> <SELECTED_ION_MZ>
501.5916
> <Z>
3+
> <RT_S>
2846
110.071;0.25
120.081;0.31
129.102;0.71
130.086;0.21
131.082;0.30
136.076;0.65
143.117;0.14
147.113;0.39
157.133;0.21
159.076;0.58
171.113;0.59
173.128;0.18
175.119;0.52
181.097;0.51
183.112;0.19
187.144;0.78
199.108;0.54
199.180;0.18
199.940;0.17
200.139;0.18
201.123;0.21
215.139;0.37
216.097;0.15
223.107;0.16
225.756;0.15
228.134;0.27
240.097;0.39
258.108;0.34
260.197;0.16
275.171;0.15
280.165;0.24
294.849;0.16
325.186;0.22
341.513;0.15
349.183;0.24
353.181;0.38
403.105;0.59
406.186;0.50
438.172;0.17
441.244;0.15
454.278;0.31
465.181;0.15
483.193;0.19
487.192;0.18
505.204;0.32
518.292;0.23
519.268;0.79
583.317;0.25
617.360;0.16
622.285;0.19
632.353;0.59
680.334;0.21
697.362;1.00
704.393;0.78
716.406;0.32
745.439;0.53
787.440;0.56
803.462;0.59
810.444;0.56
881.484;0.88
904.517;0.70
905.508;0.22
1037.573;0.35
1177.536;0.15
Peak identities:
  697.36 y6
  881.48 y8
  129.10 y1-18
  136.08 imm Y
  159.08 b2
  810.44 y7
  147.11 y1
  1037.57 y10
  505.20 b6-18
  454.28 y4
  131.08 a2
  228.13 GVA internal
  110.07 imm H
  583.32 y5
  349.18 y6(2+)
  680.33 y6-17
  130.09 y1-17
  622.29 b7
  438.17 NEGH internal
  260.20 y2
  441.24 y8(2+)
  216.10 b3
First choice: TGGSYGVALNEGHLK, 99%
Mods: none; Formula: C65H103N19O22; Monoisotopic mass: 1501.7525 Da; Precursor error: +0.3 ppm; Cleavages seen: 10 of 14; Protein match: General transcription and DNA repair factor IIH (A0A0F7SUG9); Measured neutral mass: 1501.753 Da; Residues whose order the peaks leave open: T1-G2, S4-Y5, G6-V7, G12-H13

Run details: The sample derives from Phaffia rhodozyma. Experimental condition: strain: CBS 6938; material: cells; time: 12 h culture; extract: K-ε-GG ubiquitin remnant peptide enrichment. The sample was digested using trypsin. Instrument: Q Exactive HF-X, HCD.